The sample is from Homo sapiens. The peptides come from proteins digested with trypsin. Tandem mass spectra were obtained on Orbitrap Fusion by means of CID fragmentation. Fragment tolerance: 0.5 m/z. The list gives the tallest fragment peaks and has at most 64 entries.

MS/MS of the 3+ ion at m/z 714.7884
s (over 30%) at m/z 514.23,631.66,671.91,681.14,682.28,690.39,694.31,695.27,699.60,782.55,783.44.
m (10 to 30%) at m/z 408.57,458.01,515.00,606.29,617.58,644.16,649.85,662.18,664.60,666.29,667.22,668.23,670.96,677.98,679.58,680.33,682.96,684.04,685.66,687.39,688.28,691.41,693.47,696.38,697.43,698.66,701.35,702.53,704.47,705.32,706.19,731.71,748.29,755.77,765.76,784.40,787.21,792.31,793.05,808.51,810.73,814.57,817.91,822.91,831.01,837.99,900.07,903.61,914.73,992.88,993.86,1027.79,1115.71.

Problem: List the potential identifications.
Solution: (+229.16)-VK(+229.16)EVLPHVPLGVIQR
P(correct): 0.90
Close rivals: none found

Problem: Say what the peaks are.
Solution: {"b_3(2+)": 408.57, "b_4(2+)": 458.01, "b_5(2+)": 514.23, "b_7(2+)": 631.66, "y_12(2+)": 664.60, "b_8(2+)": 681.14, "y_6": 685.66, "y_7": 782.55, "y_7+i": 783.44, "b_11(2+)": 814.57, "b_4": 914.73, "b_5": 1027.79, "y_10": 1115.71}